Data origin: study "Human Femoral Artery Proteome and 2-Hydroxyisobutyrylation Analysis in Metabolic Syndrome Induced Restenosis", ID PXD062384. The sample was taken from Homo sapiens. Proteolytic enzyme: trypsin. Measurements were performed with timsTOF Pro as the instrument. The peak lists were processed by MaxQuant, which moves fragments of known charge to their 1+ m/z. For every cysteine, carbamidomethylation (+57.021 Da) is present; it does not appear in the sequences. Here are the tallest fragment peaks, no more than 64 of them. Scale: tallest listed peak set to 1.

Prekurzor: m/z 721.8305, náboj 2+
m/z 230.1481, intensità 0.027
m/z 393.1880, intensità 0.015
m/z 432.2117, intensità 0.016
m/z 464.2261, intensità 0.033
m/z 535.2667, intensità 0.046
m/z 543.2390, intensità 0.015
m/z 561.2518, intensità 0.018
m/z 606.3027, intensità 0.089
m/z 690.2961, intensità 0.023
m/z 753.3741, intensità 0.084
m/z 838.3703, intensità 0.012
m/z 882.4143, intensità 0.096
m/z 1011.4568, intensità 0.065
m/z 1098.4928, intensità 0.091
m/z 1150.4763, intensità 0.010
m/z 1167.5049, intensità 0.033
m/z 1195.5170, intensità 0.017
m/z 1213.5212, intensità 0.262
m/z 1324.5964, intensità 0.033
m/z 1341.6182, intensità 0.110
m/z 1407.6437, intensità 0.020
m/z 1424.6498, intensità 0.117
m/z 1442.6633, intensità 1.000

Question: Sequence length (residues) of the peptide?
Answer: Length: 13 residues.

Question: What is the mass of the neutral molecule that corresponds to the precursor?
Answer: Neutral mass = 2 × (m/z − 1.00728) = 1441.646 Da.

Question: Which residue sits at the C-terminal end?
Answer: That is arginine (R).

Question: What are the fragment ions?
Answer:
* 1442.6633 = prec
* 1213.5212 = y11
* 1341.6182 = y12
* 882.4143 = y8
* 1098.4928 = y10
* 606.3027 = y6
* 753.3741 = y7
* 1011.4568 = y9
* 535.2667 = y5
* 1324.5964 = y12-NH3
* 464.2261 = y4
* 230.1481 = b2
* 690.2961 = b6
* 561.2518 = b5
* 1195.5170 = y11-H2O
* 432.2117 = b4
* 543.2390 = b5-H2O
* 393.1880 = y3

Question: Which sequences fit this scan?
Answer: TKN[Deamidated]SEEFAAAMSR - near certain, 99%

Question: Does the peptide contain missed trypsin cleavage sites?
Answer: 1 missed: after K2.